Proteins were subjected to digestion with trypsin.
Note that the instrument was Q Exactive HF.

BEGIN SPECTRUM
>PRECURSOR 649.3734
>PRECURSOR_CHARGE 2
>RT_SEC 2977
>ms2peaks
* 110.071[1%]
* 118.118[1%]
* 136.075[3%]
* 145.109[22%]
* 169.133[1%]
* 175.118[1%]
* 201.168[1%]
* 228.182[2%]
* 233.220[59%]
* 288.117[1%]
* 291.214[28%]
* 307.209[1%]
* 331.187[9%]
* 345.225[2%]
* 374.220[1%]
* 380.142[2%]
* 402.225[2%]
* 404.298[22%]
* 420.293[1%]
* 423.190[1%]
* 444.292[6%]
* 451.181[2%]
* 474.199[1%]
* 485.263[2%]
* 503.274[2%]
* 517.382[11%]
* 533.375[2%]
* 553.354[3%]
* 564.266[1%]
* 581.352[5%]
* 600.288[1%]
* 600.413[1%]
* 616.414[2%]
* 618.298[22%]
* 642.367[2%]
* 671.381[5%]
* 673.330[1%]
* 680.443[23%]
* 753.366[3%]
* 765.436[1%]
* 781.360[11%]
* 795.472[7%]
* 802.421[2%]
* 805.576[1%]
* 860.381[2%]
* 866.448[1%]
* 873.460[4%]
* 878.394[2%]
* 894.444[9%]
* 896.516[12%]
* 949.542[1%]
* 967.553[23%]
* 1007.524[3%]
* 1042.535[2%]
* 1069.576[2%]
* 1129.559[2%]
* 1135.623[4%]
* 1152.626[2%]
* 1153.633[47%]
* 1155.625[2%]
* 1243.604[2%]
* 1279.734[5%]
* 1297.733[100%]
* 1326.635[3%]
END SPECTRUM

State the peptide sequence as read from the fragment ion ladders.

Precursor at m/z 649.3734 and 2+, hence neutral mass 1296.732 Da.

The y series goes from the C-terminus, and its starting value is water plus a proton (19.018):
y1 291.214: +272.196 = K(+144.10)
y2 404.298: +113.084 = L/I
y3 517.382: +113.084 = L/I
y4 680.443: +163.061 = Y
y5 795.472: +115.029 = D
y6 896.516: +101.044 = T
y7 967.553: +71.037 = A
Going from the last y ion to the whole peptide (MH+): 330.19 = W with the terminal +144.10

b series (read from the N-terminus; start 1.007, a proton):
b1 331.187: +330.180 = W with the terminal +144.10
b2 402.225: +71.038 = A
b3 503.274: +101.049 = T
b4 618.298: +115.024 = D
b5 781.360: +163.062 = Y
b6 894.444: +113.084 = L/I
b7 1007.524: +113.080 = L/I
From: last b ion; to: whole peptide (MH+ - H2O); difference: 272.20 = K(+144.10)

The peptide assignment is (itraq4)-WATDYLLK(itraq4), for which the calculated mass is 1296.732 Da. The ladders do not distinguish L from I.

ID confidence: 0.99
Fragment ions: [(136.08, "imm. Y"), (145.11, "whole tag"), (288.12, "ATD internal"), (291.21, "y1"), (331.19, "b1"), (380.14, "TDY internal"), (402.23, "b2"), (404.30, "y2"), (451.18, "ATDY internal"), (485.26, "b3-18"), (503.27, "b3"), (517.38, "y3"), (600.29, "b4-18"), (618.30, "b4"), (680.44, "y4"), (753.37, "a5"), (781.36, "b5"), (795.47, "y5"), (866.45, "a6"), (894.44, "b6"), (896.52, "y6"), (949.54, "y7-18"), (967.55, "y7"), (1007.52, "b7"), (1297.73, "precursor")]